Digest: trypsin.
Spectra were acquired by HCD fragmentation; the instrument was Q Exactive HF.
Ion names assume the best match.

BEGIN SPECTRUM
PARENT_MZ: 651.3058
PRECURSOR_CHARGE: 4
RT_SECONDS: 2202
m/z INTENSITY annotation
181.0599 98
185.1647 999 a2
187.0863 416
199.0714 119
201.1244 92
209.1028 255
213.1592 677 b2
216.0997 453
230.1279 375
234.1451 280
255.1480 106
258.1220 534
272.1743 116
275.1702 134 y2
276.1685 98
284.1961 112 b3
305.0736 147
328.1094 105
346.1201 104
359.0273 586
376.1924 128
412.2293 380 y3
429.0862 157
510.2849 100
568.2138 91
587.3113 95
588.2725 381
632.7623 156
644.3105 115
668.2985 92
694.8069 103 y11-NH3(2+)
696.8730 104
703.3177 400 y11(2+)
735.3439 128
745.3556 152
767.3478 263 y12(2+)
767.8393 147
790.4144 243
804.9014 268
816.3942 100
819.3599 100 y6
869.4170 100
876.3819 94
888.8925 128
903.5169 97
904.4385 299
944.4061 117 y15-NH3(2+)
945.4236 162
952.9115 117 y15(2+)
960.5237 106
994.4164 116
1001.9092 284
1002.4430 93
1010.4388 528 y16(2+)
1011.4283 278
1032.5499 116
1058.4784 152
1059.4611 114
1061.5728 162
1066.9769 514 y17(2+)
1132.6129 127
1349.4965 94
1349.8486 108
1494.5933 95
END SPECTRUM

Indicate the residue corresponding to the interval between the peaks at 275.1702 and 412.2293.
Spacing 137.0591 -> histidine (H), residue mass 137.0589.

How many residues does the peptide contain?
21 residues.

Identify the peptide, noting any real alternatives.
1. IVAWLDENQQATREEYEDHQK: firm

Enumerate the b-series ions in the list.
b2 and b3.